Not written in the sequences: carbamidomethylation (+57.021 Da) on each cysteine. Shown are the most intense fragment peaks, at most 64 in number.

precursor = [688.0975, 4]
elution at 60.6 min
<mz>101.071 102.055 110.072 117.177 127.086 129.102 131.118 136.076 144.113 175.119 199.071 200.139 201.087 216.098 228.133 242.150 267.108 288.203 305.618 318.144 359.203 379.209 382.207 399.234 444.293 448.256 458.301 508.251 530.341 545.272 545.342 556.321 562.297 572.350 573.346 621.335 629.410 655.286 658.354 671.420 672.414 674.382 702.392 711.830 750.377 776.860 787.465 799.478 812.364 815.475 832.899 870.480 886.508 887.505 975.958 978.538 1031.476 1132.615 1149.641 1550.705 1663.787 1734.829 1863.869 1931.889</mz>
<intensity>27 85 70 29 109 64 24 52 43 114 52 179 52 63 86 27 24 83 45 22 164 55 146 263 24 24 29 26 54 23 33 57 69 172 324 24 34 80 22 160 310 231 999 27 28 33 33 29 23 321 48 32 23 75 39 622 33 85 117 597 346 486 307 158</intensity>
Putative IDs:
#1 IQHELEEAEERADIAESQVNK(+42.01)LR | 0.50
#2 LQHELEEAEERADIAESQVNK(+42.01)LR | 0.50
Observed mass: 2748.361 Da
Marked peaks for the leading candidate:
* 101.071 = imm(Q)
* 102.055 = imm(E)
* 110.072 = imm(H)
* 175.119 = y1
* 242.150 = b2
* 288.203 = y2
* 379.209 = b3
* 508.251 = b4
* 572.350 = y4
* 621.335 = b5
* 671.420 = y5
* 750.377 = b6
* 799.478 = y6
* 886.508 = y7
* 975.958 = b17(2+)
* 1031.476 = b18-17(2+)
* 1550.705 = b13
* 1663.787 = b14
* 1734.829 = b15
* 1863.869 = b16

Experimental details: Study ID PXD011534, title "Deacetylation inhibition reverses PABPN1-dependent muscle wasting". In terms of species, the sample is from Mus musculus. The study asks how reduced PABPN1 levels cause muscle wasting by comparing proteome and acetylome of mouse muscles expressing shRNA against PABPN1 with control muscles. Acetylated peptides were enriched with anti-acetyl-lysine beads and analysed alongside total proteomes. Sample details: genotype: PABPN1 knockdown (shRNA); extract: acetyl-lysine peptide enrichment. Digestion protease: trypsin. Recorded on Q Exactive.